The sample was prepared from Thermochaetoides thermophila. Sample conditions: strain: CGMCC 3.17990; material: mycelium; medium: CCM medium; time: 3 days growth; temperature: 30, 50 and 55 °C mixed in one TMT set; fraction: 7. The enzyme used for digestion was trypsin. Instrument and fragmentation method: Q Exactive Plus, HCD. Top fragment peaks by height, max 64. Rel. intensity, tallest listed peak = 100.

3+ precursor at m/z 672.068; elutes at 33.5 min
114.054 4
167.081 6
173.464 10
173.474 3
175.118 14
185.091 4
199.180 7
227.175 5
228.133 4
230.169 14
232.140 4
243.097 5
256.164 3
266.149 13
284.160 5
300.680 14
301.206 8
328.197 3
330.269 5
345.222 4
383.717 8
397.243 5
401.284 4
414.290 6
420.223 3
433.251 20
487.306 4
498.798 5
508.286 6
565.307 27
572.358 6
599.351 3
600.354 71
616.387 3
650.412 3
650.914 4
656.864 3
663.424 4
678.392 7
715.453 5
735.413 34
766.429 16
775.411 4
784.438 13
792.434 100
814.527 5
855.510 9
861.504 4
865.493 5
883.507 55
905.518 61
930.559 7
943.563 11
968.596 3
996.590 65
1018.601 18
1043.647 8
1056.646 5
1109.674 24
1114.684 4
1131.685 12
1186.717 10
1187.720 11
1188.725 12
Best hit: [+42.0106]-AEK[+229.1629]PSVLIIGGLGYIGR 0.99
Mods: acetylation on the N-terminus and a TMT 6/10/11-plex tag on K3; Formula: C90[13C]4H157N22[15N]O25; Calculated mass: 2013.1826 Da; Share of listed intensity explained: 83%; Bonds covered: 15 of 16; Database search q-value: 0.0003; Source protein: NAD-dependent epimerase/dehydratase domain-containing protein (CTHT_0053440, G0SDY4); Location: 2-18; Taxon: Chaetomium thermophilum; Measured neutral mass: 2013.182 Da
Assignments: b(1) = 114.05, internal PS-18 = 167.08, y(1) = 175.12, internal PS = 185.09, internal LI-28 = 199.18, internal LI = 227.18, internal IGG = 228.13, intact tag = 230.17, y(2) = 232.14, b(2) = 243.10, internal PSV-18 = 266.15, internal PSV = 284.16, b(3)^2 = 300.68, y(3)-17 = 328.20, y(3) = 345.22, b(5)-18^2 = 383.72, internal PSVL = 397.24, b(6)-18^2 = 433.25, internal EK[+229.1629] = 487.31, b(7)^2 = 498.80, y(4) = 508.29, y(5) = 565.31, a(3) = 572.36, b(3) = 600.35, y(6) = 678.39, y(7) = 735.41, b(5)-18 = 766.43, y(8)-17 = 775.41, b(5) = 784.44, y(8) = 792.43, a(6) = 855.51, b(6)-18 = 865.49, b(6) = 883.51, y(9) = 905.52, a(7) = 968.60, b(7) = 996.59, y(10) = 1018.60, b(8) = 1109.67, y(11) = 1131.69